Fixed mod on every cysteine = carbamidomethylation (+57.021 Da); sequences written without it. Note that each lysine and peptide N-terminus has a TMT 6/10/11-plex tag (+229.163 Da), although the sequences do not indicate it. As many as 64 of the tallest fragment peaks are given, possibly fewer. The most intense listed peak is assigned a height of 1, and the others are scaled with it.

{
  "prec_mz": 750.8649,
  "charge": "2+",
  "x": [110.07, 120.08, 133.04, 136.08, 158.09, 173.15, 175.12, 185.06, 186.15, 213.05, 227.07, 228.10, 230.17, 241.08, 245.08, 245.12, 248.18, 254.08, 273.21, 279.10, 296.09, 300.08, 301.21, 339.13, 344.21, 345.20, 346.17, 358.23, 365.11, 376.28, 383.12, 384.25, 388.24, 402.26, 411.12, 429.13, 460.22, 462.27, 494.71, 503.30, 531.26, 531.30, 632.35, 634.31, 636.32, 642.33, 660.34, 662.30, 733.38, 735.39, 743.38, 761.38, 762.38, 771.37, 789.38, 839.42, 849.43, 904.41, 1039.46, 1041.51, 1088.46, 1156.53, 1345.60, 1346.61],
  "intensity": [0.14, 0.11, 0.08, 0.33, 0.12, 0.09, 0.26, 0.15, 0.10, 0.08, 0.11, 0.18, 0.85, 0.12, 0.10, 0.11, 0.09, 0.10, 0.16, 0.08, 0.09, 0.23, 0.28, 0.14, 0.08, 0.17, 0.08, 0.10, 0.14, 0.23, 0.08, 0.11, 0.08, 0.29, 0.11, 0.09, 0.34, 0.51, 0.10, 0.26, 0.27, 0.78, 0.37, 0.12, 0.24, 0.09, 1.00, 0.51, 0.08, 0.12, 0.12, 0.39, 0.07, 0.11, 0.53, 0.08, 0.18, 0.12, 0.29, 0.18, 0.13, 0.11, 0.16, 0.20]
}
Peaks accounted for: 175.12: y1, 462.27: y4, 839.42: y7, 1041.51: y9, 1156.53: y10, 345.20: b1, 460.22: b2, 531.26: b3, 662.30: b4, 1039.46: b7, 158.09: y1-NH3, 245.12: y2-NH3, 346.17: y3-NH3, 634.31: a4, 136.08: imm Y, 230.17: whole tag
Best candidate: DDAMVYN(deam)VTSR
Certainty: near certain
Mods: deamidation on N7
Elemental formula: C60[13C]4H102N15[15N]O23S
Monoisotopic mass: 1499.7129 Da
Share of listed intensity explained: 33%
Bond coverage: 6 of 10
From protein: Platelet endothelial cell adhesion molecule (Pecam1, Q08481)
Species: Mus musculus
Neutral mass: 1499.715 Da
Residues the ladder does not order: V5-N7, V8-S10

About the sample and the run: The sample under study is from Mus musculus. Sample conditions: strain: C57BL/6J; material: pancreatic islets.